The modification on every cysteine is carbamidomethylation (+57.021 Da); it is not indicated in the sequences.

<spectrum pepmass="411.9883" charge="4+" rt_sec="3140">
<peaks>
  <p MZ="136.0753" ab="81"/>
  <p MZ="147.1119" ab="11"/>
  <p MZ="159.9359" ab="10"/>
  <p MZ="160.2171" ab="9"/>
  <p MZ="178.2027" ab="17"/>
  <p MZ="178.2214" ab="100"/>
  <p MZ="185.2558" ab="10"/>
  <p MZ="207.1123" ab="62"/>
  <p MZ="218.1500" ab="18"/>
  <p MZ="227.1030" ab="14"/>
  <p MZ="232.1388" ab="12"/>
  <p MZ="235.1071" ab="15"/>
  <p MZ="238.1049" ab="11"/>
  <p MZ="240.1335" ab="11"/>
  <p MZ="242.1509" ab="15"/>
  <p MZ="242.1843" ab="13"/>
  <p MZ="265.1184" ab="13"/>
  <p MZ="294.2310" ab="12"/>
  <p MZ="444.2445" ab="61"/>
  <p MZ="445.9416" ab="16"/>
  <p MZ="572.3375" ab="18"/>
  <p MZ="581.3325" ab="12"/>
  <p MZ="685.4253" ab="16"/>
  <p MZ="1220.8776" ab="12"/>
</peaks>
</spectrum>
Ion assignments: [(147.1119, "y1 +K"), (218.1500, "y2 +A"), (444.2445, "y4 +PE"), (572.3375, "y5 +K"), (685.4253, "y6 +L"), (235.1071, "b2 +AY"), (207.1123, "a2"), (227.1030, "internal-PE"), (242.1509, "internal-LQ"), (242.1843, "internal-LK"), (136.0753, "imm. Y")]
Candidate: AYEK[GG]LQILKPEAK - 99%
Explained intensity: 57%
Cleavages seen: 6 of 12
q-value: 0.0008
Protein match: Dual specificity protein phosphatase 12 (DUSP12, Q9UNI6)
Position in protein: 141-153
Residues whose order the peaks leave open: A1-Y2, E3-I7, P10-E11

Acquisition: Derived from Homo sapiens. Recorded for this sample: strain: HEK293T; material: cells; genotype: mysterin RING finger mutant (H4014N) overexpression; extract: K-ε-GG ubiquitin remnant peptide enrichment. Enzyme used for proteolysis: trypsin. Peptides were fragmented with HCD and the spectra were recorded on Orbitrap Fusion Lumos.